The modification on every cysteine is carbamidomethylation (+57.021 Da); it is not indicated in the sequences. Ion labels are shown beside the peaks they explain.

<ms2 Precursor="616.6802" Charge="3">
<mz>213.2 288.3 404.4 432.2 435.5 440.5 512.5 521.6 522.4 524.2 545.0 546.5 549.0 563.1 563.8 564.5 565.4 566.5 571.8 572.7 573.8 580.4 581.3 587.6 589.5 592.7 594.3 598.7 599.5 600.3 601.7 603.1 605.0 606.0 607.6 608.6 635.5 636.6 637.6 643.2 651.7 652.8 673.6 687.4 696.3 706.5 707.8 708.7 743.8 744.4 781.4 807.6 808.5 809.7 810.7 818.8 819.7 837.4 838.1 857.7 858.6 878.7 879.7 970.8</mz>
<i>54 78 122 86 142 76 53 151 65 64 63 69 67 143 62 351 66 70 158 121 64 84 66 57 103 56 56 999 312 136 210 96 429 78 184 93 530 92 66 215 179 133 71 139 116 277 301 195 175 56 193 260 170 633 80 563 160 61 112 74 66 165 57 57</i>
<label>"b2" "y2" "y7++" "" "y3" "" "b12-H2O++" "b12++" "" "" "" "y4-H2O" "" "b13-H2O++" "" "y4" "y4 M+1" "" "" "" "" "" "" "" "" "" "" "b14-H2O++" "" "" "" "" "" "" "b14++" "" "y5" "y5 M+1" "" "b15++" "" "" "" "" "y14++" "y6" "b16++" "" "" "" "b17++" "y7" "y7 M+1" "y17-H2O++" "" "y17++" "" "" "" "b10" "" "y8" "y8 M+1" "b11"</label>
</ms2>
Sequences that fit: {"VISSAITGGAIATAAEFLR": 0.99}
PTMs: none; Error: +1.9 ppm; Matched intensity: 59%; Taxon: Selaginella moellendorffii; Order not shown by the fragments: V1-I2, S3-A5, I6-A10, L18-R19

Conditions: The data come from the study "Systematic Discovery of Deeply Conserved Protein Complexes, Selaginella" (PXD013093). Sample species: Selaginella moellendorffii. Sample conditions: run type: fraction series; material: green tissue; extract: native protein extract, size exclusion chromatography; fraction: SEC fraction 33. Enzymatic digestion was performed using trypsin. Spectra from Orbitrap Fusion Lumos. Expect fragment mass errors of up to 0.5 m/z.